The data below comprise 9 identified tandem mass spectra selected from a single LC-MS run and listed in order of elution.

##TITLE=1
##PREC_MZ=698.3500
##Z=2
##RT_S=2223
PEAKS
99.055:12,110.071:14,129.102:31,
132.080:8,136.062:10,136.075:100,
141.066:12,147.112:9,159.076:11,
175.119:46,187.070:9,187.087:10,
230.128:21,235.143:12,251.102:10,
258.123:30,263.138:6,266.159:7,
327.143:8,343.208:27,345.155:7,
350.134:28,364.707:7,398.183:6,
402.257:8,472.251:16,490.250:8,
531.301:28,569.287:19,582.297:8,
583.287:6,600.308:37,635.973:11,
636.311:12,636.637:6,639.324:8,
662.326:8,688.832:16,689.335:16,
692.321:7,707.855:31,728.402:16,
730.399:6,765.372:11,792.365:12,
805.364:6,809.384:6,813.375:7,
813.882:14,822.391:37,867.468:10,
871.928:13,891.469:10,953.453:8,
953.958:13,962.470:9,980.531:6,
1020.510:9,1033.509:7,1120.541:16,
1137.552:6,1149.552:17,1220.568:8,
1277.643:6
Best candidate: AWSAGIYDEARR with an M+1 precursor
Posterior probability: 99%
Assigned peaks: y1+ (175.119); y3+ (402.257); y4+ (531.301); y6+ (809.384); y8++ (490.250); y10+ (1137.552); y10++ (569.287); y11++ (662.326); b2+ (258.123); b3+ (345.155); b11+ (1220.568); y6-NH3+ (792.365); y8-NH3+ (962.470); y9-NH3+ (1033.509); y10-NH3+ (1120.541); b3-H2O+ (327.143); b4-H2O+ (398.183); a2+ (230.128); parent-H2O++ (688.832); parent-NH3++ (689.335); internal SA-H2O (141.066); internal SA (159.076); imm. Y (136.075)

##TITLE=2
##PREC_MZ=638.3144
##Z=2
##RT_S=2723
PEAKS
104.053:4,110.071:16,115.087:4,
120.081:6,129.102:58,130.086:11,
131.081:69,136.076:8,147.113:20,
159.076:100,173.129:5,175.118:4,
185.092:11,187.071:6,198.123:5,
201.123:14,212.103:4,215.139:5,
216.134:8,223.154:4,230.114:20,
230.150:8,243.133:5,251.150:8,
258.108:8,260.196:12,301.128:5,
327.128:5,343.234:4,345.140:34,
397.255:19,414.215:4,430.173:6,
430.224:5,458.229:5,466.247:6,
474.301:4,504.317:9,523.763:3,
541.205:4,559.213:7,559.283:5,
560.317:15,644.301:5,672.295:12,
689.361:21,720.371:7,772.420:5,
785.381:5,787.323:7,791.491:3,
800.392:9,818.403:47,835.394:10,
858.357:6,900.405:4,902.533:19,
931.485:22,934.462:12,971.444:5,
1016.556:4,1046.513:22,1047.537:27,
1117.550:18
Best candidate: SAADIEEYHIK
Posterior probability: 99%
Assigned peaks: y1+ (147.113); y2+ (260.196); y3+ (397.255); y4+ (560.317); y5+ (689.361); y6+ (818.403); y7+ (931.485); y7++ (466.247); y8+ (1046.513); y8++ (523.763); y9+ (1117.550); y9++ (559.283); b2+ (159.076); b3+ (230.114); b4+ (345.140); b5+ (458.229); y1-H2O+ (129.102); y1-NH3+ (130.086); y6-H2O+ (800.392); b3-H2O+ (212.103); b4-H2O+ (327.128); a2+ (131.081); internal AD (187.071); internal IE-CO (215.139); internal HI-CO (223.154); internal IE (243.133); internal HI (251.150); internal AAD (258.108); internal YH (301.128); internal YHI (414.215); internal EYH (430.173); internal EEYH (559.213); imm. H (110.071); imm. Y (136.076)

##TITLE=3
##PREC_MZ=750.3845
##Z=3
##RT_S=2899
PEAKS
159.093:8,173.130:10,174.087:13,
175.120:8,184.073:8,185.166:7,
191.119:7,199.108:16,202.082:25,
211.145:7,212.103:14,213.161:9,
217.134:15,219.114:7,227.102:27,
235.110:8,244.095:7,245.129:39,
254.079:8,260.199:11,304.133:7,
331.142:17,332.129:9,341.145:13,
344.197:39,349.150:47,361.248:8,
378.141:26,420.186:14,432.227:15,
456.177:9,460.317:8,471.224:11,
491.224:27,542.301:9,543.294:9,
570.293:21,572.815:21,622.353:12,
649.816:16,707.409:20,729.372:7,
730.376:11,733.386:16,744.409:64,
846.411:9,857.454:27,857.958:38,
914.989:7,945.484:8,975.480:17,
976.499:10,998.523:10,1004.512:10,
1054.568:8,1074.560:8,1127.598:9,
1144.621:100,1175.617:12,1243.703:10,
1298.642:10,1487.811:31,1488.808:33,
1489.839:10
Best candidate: NSFANPEPFVPNEKTDVTIK with an M+2 precursor
Posterior probability: 98%
Assigned peaks: y2+ (260.199); y3+ (361.248); y4+ (460.317); y10+ (1144.621); y10++ (572.815); y11+ (1243.703); y11++ (622.353); y13+ (1487.811); y13++ (744.409); y15++ (857.454); b2+ (202.082); b3+ (349.150); b4+ (420.186); y10-NH3+ (1127.598); b2-H2O+ (184.073); b3-H2O+ (331.142); b3-NH3+ (332.129); a2+ (174.087); internal FA-CO (191.119); internal PE-CO (199.108); internal NP (212.103); internal PF-CO (217.134); internal FA (219.114); internal PE (227.102); internal SF (235.110); internal NE (244.095); internal PF (245.129); internal NPE (341.145); internal PFV (344.197); internal PEPF (471.224); internal PEPFV (570.293); y15++ 13C (857.958); y13+ 13C (1488.808)

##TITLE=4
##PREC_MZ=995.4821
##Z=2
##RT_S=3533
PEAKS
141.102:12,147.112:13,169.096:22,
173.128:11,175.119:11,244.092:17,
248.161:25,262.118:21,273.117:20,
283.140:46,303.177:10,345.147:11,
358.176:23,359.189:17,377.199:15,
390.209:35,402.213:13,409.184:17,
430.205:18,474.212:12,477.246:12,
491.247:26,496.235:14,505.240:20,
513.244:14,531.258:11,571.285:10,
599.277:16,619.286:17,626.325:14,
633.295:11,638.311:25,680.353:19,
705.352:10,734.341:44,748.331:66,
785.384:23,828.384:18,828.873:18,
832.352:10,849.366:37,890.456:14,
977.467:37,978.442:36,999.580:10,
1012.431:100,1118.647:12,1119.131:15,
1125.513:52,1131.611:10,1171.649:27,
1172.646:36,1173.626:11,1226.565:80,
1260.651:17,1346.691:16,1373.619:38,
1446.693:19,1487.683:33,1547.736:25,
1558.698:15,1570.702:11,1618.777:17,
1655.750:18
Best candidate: LGYPANFTIYDTQDSQR with an M+1 precursor
Posterior probability: 90%
Assigned peaks: y1+ (175.119); y2+ (303.177); y3+ (390.209); y4+ (505.240); y5+ (633.295); y6+ (734.341); y7+ (849.366); y8+ (1012.431); y9+ (1125.513); y10+ (1226.565); y11+ (1373.619); y12+ (1487.683); y13+ (1558.698); y14+ (1655.750); y14++ (828.384); b6-NH3+ (599.277); internal PAN (283.140); internal PANF (430.205); internal PANFT (531.258)

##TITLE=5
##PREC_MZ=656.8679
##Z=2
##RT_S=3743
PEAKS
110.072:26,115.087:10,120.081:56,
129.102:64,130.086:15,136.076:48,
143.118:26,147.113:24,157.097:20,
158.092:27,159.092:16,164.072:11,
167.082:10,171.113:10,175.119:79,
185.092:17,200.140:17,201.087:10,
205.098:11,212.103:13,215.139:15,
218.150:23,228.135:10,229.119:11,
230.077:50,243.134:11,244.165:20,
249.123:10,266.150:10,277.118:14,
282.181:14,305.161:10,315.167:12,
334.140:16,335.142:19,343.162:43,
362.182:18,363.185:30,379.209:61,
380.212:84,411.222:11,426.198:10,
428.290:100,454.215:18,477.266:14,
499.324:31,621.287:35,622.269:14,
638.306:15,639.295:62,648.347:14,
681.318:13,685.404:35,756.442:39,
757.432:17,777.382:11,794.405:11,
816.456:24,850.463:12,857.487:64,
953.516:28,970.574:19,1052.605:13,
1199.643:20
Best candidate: IN(deam)NLTAWAPLAK
Posterior probability: 90%
Could also be: INN(deam)LTAWAPLAK, probability 10%
Localization is not certain.
Assigned peaks, assuming the first: y1+ (147.113); y2+ (218.150); y4+ (428.290); y5+ (499.324); y6+ (685.404); y7+ (756.442); y8+ (857.487); y9+ (970.574); y11+ (1199.643); b2+ (229.119); b3+ (343.162); y1-H2O+ (129.102); y1-NH3+ (130.086); y2-H2O+ (200.140); a3+ (315.167); internal APL (282.181); imm. W (159.092)

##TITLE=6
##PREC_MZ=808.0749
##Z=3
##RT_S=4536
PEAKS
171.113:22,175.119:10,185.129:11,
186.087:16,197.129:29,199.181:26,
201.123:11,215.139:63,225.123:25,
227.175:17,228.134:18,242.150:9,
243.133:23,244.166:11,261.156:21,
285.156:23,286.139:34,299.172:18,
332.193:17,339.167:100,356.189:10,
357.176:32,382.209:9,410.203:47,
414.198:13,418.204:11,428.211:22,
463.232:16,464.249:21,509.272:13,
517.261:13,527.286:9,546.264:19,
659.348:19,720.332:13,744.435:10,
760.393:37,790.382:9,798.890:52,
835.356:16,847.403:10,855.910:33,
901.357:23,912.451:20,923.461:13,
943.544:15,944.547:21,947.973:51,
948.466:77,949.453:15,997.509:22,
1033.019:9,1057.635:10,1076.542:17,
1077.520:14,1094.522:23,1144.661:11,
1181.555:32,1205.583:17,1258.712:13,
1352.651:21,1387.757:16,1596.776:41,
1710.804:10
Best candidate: ELNAVAINPFFEKLDQEMANK with an M+1 precursor
Posterior probability: 99%
Assigned peaks: y2+ (261.156); y3+ (332.193); y4+ (463.232); y6+ (720.332); y7+ (835.356); y9+ (1076.542); y10+ (1205.583); y11+ (1352.651); y13+ (1596.776); y13++ (798.890); y14+ (1710.804); y14++ (855.910); y15++ (912.451); y16++ (947.973); y17++ (997.509); y18++ (1033.019); b2+ (243.133); b3+ (357.176); b4+ (428.211); b5+ (527.286); y13-NH3++ (790.382); y14-NH3++ (847.403); b2-H2O+ (225.123); b3-H2O+ (339.167); b4-H2O+ (410.203); b5-H2O+ (509.272); a2+ (215.139); internal AV (171.113); internal AI (185.129); internal NA (186.087); internal LN (228.134); internal AVA (242.150); internal NAV (285.156); internal LNA (299.172); y16++ 13C (948.466)

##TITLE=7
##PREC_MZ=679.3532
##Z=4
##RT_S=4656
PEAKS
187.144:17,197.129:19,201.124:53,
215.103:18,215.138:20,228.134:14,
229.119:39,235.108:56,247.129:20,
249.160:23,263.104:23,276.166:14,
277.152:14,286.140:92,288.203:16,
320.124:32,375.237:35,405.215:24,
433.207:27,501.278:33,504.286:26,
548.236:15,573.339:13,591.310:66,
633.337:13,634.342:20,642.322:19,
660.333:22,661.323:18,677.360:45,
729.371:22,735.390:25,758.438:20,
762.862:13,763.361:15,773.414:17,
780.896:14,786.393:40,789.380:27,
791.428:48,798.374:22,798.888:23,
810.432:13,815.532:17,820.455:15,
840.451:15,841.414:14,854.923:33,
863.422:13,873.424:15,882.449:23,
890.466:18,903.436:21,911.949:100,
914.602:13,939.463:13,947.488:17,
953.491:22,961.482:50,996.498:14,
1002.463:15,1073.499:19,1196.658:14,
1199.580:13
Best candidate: DFNNPLHTFITHSALNVLSSEVTR with an M+2 precursor
Posterior probability: 90%
Assigned peaks: y2+ (276.166); y3+ (375.237); y4+ (504.286); y5+ (591.310); y7+ (791.428); b2+ (263.104); b10+ (1199.580); b13++ (762.862); b14++ (798.374); b15++ (854.923); b16++ (911.949); b17++ (961.482); y6-H2O+ (660.333); y6-NH3+ (661.323); y7-H2O+ (773.414); b14-H2O++ (789.380); b16-NH3++ (903.436); a2+ (235.108); b13++ 13C (763.361)

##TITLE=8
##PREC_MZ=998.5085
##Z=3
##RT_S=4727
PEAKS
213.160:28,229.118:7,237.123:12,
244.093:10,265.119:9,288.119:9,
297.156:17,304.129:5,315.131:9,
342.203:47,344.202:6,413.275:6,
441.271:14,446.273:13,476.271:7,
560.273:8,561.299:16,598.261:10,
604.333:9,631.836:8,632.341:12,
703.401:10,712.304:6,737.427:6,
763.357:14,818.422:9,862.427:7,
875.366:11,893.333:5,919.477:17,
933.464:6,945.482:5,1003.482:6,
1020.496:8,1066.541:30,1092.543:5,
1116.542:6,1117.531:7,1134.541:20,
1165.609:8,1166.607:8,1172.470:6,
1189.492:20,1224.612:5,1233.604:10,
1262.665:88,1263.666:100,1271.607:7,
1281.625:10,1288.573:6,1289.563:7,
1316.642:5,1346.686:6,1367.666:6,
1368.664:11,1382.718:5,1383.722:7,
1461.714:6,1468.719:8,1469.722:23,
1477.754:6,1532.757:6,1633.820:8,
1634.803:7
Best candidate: IVEVPAQWDNYAQDVPVFTDVQSELK with an M+3 precursor
Posterior probability: 85%
Assigned peaks: y4+ (476.271); y5+ (604.333); y6+ (703.401); y7+ (818.422); y8+ (919.477); y9+ (1066.541); y10+ (1165.609); y11+ (1262.665); y11++ (631.836); b2+ (213.160); b3+ (342.203); b4+ (441.271); b7+ (737.427); y23-NH3++ (1316.642); b12-H2O+ (1368.664); a4+ (413.275); internal PAQ (297.156); internal AQD (315.131); internal PVFTD (560.273); internal PAQWD (598.261); internal PAQWDN (712.304); y11++ 13C (632.341); y10+ 13C (1166.607); y11+ 13C (1263.666)

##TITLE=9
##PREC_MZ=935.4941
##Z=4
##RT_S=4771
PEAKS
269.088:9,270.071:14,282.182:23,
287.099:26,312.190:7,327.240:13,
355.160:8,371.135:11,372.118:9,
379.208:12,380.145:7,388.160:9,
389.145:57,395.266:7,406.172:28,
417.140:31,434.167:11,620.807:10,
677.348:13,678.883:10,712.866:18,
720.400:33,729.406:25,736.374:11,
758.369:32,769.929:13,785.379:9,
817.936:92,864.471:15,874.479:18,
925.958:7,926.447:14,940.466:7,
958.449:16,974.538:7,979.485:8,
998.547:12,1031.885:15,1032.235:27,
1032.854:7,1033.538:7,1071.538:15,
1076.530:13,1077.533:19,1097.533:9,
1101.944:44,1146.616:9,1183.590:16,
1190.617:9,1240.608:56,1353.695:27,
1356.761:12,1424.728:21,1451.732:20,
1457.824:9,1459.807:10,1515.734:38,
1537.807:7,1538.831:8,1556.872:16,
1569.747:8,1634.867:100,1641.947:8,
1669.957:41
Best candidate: NN(deam)GFPITIVRPSLTYDTVIPIAIGGFDKFNTAQR with an M+2 precursor
Posterior probability: 90%
Assigned peaks: y6+ (736.374); y7+ (864.471); y8+ (979.485); y10+ (1183.590); y11+ (1240.608); y11++ (620.807); y12+ (1353.695); y12++ (677.348); y13+ (1424.728); y13++ (712.866); y14+ (1537.807); y15+ (1634.867); y15++ (817.936); y16++ (874.479); y18++ (974.538); y28+++ (1031.885); y30+++ (1101.944); b3+ (287.099); b4+ (434.167); y28-NH3++ (1538.831); b3-H2O+ (269.088); b3-NH3+ (270.071); b4-NH3+ (417.140); a4+ (406.172); internal PIA (282.182); internal PIT (312.190); internal TYD (380.145); internal IPIA (395.266)

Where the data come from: Organism of origin: Maribacter sp. MAR_2009_72. Sample conditions: strain: MAR_2009_72 (DSM 29384); material: cells; medium: HaHa_100V with 0.3 g/L casamino acids; treatment: galactose; dose: 2 g/L; time: harvest at OD600 0.25. Proteins were subjected to digestion with trypsin. Spectra were recorded on Q Exactive HF using HCD fragmentation.